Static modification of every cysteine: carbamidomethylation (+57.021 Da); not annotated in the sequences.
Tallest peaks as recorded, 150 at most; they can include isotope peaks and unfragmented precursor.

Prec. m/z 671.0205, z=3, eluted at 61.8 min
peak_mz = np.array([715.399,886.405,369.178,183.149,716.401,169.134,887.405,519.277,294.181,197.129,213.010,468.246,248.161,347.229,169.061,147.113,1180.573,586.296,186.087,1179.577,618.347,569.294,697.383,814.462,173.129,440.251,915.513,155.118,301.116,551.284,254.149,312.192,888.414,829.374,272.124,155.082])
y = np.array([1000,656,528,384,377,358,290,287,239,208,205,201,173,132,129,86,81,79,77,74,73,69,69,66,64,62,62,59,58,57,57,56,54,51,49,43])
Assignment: GQDVRDTGGPITVPVGDVTK
Reliability: confident, 99%
Also possible: none in contention
Mods: none | Monoisotopic mass: 2010.0382 Da | Intensity explained: 86% | Cleavages seen: 12 of 19 | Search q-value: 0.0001 | Observed mass: 2010.040 Da | Residues whose order the peaks leave open: G1-Q2, V4-G8, P10-I11, G16-D17
Interpreted peaks: 147.113 y1+; 248.161 y2+; 347.229 y3+; 519.277 y5+; 618.347 y6+; 715.399 y7+; 814.462 y8+; 915.513 y9+; 186.087 b2+; 301.116 b3+; 829.374 b8+; 886.405 b9+; 697.383 y7-H2O+; 169.061 b2-NH3+; 1179.577 b12-H2O+; 1180.573 b12-NH3+; 155.082 int(GP); 169.134 int(VP-CO); 197.129 int(VP); 254.149 int(PVG); 272.124 int(VGD); 294.181 int(PIT-H2O); 312.192 int(PIT); 369.178 int(PVGD); 468.246 int(PVGDV); 569.294 int(PVGDVT); 716.401 y7+ isotope; 887.405 b9+ isotope; 888.414 b9+ 2nd isotope

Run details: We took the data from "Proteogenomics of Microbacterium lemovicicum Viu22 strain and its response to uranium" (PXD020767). Species of origin: Microbacterium sp. LEw-1055. The sample: strain: Viu22. Protease for the digest: trypsin. The spectra were recorded on Q Exactive HF.